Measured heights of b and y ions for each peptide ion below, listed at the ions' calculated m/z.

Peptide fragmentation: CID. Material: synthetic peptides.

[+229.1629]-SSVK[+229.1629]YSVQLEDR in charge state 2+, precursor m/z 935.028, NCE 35
290.146 [700] = y2
317.202 [300] = b1
404.234 [500] = b2
419.188 [200] = y3
503.303 [600] = b3
532.273 [500] = y4
555.832 [500] = b6^2+
605.366 [400] = b7^2+
660.331 [700] = y5
669.395 [2200] = b8^2+
683.880 [700] = y9^2+
725.937 [1400] = b9^2+
733.414 [300] = y10^2+
759.400 [600] = y6
776.930 [1801] = y11^2+
790.458 [1899] = b10^2+
846.432 [1700] = y7
847.972 [6299] = b11^2+
860.561 [2100] = b4
1009.495 [1801] = y8
1023.624 [1200] = b5
1110.656 [700] = b6
1209.724 [1100] = b7
1337.783 [1200] = b8
1366.753 [1200] = y9
1450.867 [700] = b9
1465.821 [600] = y10
1552.853 [1000] = y11
1579.910 [3201] = b10
1694.937 [10000] = b11

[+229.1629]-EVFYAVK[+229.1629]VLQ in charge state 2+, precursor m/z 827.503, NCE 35
359.213 [1700] = b1
458.281 [1600] = b2
598.866 [100] = y8^2+
605.350 [1700] = b3
648.392 [6401] = b7^2+
697.926 [10000] = b8^2+
716.487 [1700] = y4
754.468 [7202] = b9^2+
768.413 [2000] = b4
815.555 [1100] = y5
839.450 [1500] = b5
886.592 [1600] = y6
938.518 [1700] = b6
1049.656 [1700] = y7
1196.724 [1899] = y8
1295.776 [1400] = b7
1394.845 [100] = b8

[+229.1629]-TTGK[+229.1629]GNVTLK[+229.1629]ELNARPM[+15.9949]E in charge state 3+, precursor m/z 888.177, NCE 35
844.537 [7500] = b10^2+
846.545 [5000] = b4
908.993 [7500] = y14^2+
965.601 [5000] = b12^2+
1022.622 [10000] = b13^2+
1058.141 [2500] = b14^2+
1116.678 [2500] = b7
1136.191 [2500] = b15^2+
1217.725 [5000] = b8

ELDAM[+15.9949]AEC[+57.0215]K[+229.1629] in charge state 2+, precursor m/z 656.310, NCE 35
243.134 [100] = b2
358.161 [200] = b3
368.697 [100] = y4^2+
376.276 [4500] = y1
429.198 [400] = b4
442.214 [1801] = y5^2+
477.733 [900] = y6^2+
535.246 [2200] = y7^2+
536.306 [10000] = y2
576.233 [1300] = b5
591.788 [1100] = y8^2+
647.271 [5298] = b6
665.349 [5498] = y3
736.386 [7998] = y4
776.313 [1500] = b7
883.422 [2300] = y5
936.344 [700] = b8
954.459 [700] = y6
1069.486 [500] = y7

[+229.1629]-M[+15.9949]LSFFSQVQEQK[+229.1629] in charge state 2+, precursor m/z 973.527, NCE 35
376.276 [3401] = y1
377.206 [2200] = b1
490.290 [1200] = b2
494.785 [500] = y6^2+
504.334 [5898] = y2
577.322 [1600] = b3
633.377 [4600] = y3
685.369 [100] = y9^2+
724.390 [2100] = b4
761.435 [7598] = y4
860.504 [6401] = y5
871.459 [4399] = b5
958.491 [1000] = b6
988.562 [2800] = y6
1075.594 [10000] = y7
1086.549 [2000] = b7
1185.618 [3201] = b8
1222.663 [7500] = y8
1313.676 [1600] = b9
1369.731 [4600] = y9
1442.719 [2200] = b10
1456.763 [5498] = y10
1569.847 [3601] = y11
1570.777 [3701] = b11

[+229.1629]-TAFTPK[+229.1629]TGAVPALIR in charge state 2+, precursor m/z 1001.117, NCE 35
331.218 [800] = b1
401.287 [400] = y3
402.255 [1801] = b2
549.323 [2500] = b3
569.377 [3799] = y5
603.368 [400] = b7^2+
627.908 [100] = y10^2+
650.371 [3401] = b4
667.398 [600] = b9^2+
668.445 [700] = y6
676.435 [4600] = y11^2+
716.932 [1700] = b10^2+
726.959 [1200] = y12^2+
739.482 [400] = y7
765.458 [300] = b11^2+
796.504 [1400] = y8
800.493 [2100] = y13^2+
836.011 [1700] = y14^2+
857.519 [2600] = b13^2+
897.552 [1500] = y9
914.061 [2700] = b14^2+
1104.682 [800] = b6
1205.729 [1000] = b7
1254.810 [700] = y10
1262.751 [500] = b8
1333.788 [1899] = b9
1351.862 [10000] = y11
1432.856 [3999] = b10
1452.910 [3101] = y12
1529.909 [200] = b11
1599.978 [2400] = y13
1600.946 [1400] = b12
1671.016 [2000] = y14
1714.030 [800] = b13
1827.114 [2100] = b14

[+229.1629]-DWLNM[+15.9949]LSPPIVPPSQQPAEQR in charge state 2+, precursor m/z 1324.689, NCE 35
503.257 [100] = y4
531.276 [300] = b2
600.310 [400] = y5
644.361 [400] = b3
728.369 [100] = y6
758.403 [700] = b4
905.439 [500] = b5
943.459 [400] = y8
1018.523 [1000] = b6
1040.512 [500] = y9
1105.555 [3301] = b7
1137.565 [10000] = y10
1202.608 [100] = b8
1236.633 [1300] = y11
1349.717 [300] = y12
1412.745 [700] = b10
1446.770 [500] = y13
1511.813 [2900] = b11
1543.823 [4700] = y14
1630.855 [1000] = y15
1743.939 [200] = y16

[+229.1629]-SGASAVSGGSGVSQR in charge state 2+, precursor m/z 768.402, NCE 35
303.178 [400] = y2
317.202 [2100] = b1
345.680 [400] = y7^2+
374.224 [2400] = b2
390.210 [1000] = y3
417.707 [2400] = y9^2+
445.261 [4099] = b3
489.278 [300] = y4
502.760 [200] = y11^2+
532.293 [4900] = b4
546.299 [1300] = y5
603.330 [10000] = b5
633.331 [800] = y6
690.353 [2000] = y7
702.398 [9800] = b6
747.374 [5498] = y8

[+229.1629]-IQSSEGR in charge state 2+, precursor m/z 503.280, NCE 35
175.119 [1000] = y1
232.140 [6299] = y2
332.156 [200] = y6^2+
343.254 [1600] = b1
361.183 [200] = y3
448.215 [600] = y4
471.313 [3501] = b2
535.247 [900] = y5
558.345 [800] = b3
645.377 [1700] = b4
663.306 [1801] = y6
774.419 [10000] = b5
831.441 [1700] = b6

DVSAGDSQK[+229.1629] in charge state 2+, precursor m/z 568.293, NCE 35
215.103 [800] = b2
302.135 [800] = b3
353.700 [100] = y4^2+
373.172 [800] = b4
376.276 [5098] = y1
382.211 [400] = y5^2+
417.730 [3301] = y6^2+
430.193 [900] = b5
461.246 [10000] = y7^2+
504.334 [2900] = y2
510.780 [400] = y8^2+
545.220 [2500] = b6
591.366 [3501] = y3
632.252 [1300] = b7
706.393 [1801] = y4
760.311 [1801] = b8
763.415 [4600] = y5
834.452 [1500] = y6
921.484 [1200] = y7

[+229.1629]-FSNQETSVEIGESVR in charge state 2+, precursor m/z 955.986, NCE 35
361.219 [2500] = y3
377.239 [2600] = b1
395.209 [200] = y7^2+
464.271 [1600] = b2
490.262 [400] = y4
547.283 [2700] = y5
578.314 [2100] = b3
603.304 [200] = y11^2+
660.367 [8901] = y6
706.372 [2700] = b4
724.355 [300] = y13^2+
767.871 [500] = y14^2+
789.410 [3601] = y7
835.415 [6099] = b5
888.479 [1500] = y8
936.462 [2500] = b6
975.511 [2900] = y9
1023.494 [3201] = b7
1076.558 [7300] = y10
1122.563 [3701] = b8
1205.601 [3501] = y11
1251.605 [10000] = b9
1333.659 [1899] = y12
1364.690 [4399] = b10
1421.711 [1100] = b11
1447.702 [2700] = y13
1534.734 [7002] = y14
1550.754 [3501] = b12
1637.786 [900] = b13
1736.854 [1700] = b14

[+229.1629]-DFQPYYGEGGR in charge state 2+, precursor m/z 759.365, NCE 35
289.162 [2000] = y3
345.197 [4299] = b1
418.204 [300] = y4
475.226 [800] = y5
492.266 [2600] = b2
587.270 [200] = y10^2+
620.324 [8701] = b3
638.289 [1000] = y6
717.377 [500] = b4
801.353 [500] = y7
880.440 [2600] = b5
898.405 [10000] = y8
1026.464 [1500] = y9
1043.504 [2000] = b6
1100.525 [700] = b7
1173.532 [4700] = y10
1229.568 [2600] = b8
1286.589 [300] = b9
1343.611 [700] = b10

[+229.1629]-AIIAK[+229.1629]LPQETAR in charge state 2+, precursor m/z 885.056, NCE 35
301.207 [3501] = b1
347.204 [1400] = y3
414.291 [4900] = b2
476.246 [400] = y4
527.375 [3899] = b3
534.881 [1100] = b6^2+
583.407 [100] = b7^2+
586.353 [900] = y8^2+
598.413 [2200] = b4
604.305 [300] = y5
621.872 [1899] = y9^2+
647.437 [800] = b8^2+
678.414 [1700] = y10^2+
701.358 [10000] = y6
711.958 [4700] = b9^2+
734.956 [3201] = y11^2+
762.482 [2500] = b10^2+
798.000 [2900] = b11^2+
814.442 [5098] = y7
955.670 [7202] = b5
1068.755 [7500] = b6
1165.807 [100] = b7
1171.700 [4199] = y8
1242.737 [7402] = y9
1293.866 [700] = b8
1355.821 [5298] = y10
1422.908 [1500] = b9
1468.905 [2400] = y11
1523.956 [400] = b10
1594.993 [1400] = b11